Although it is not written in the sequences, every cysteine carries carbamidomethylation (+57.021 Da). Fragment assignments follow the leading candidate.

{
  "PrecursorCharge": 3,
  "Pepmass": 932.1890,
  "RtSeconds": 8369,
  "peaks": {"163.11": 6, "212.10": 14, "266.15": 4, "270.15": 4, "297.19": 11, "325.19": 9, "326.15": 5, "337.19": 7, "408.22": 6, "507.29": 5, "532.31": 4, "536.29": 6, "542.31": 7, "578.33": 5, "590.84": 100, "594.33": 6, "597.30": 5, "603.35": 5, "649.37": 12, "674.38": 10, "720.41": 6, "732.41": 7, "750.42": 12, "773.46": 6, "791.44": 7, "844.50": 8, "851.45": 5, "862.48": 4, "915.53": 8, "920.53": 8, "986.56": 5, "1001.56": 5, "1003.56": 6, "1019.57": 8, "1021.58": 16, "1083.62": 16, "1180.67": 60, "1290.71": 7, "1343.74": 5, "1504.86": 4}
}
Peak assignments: 212.10 (int. PGG), 266.15 (int. PPA), 270.15 (int. TPA), 325.19 (int. PGGL), 326.15 (int. PPM), 337.19 (int. PPAA), 408.22 (int. PPAAA), 507.29 (int. PPAAAV), 532.31 (y(6)), 536.29 (int. PPMPL), 542.31 (y(13)++), 590.84 (y(14)++), 597.30 (b(6)), 603.35 (y(7)), 649.37 (int. PPMPLL), 674.38 (y(8)), 773.46 (y(9)), 844.50 (y(10)), 915.53 (y(11)), 920.53 (b(9)), 986.56 (y(12)), 1003.56 (b(10)-H2O), 1021.58 (b(10)), 1083.62 (y(13)), 1180.67 (y(14)), 1290.71 (b(13)), 1504.86 (y(18))
Possible peptides:
* AVTPPMPLLTPATPGGLPPAAAVAAAAATAK - 0.90
Modifications: none; Theoretical neutral mass: 2793.5463 Da; Explained intensity: 80%; Cleavages seen: 13 of 30; From protein: Poly(U)-binding-splicing factor PUF60 (PUF60, Q9UHX1); Location: 302-332; Neutral mass: 2793.545 Da; Stretches of unproven order: A1-M6, P7-L9, P11-T13, P14-L17, A26-K31

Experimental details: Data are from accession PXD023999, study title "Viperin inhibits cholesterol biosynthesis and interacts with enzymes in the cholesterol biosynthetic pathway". Derived from Homo sapiens. Experimental condition: strain: HEK293T; material: cells; genotype: 3x-FLAG empty vector; treatment: anti-FLAG pull-down; extract: anti-FLAG immunoprecipitation. Peptides were generated by digestion with trypsin. Instrument: Orbitrap Fusion, HCD.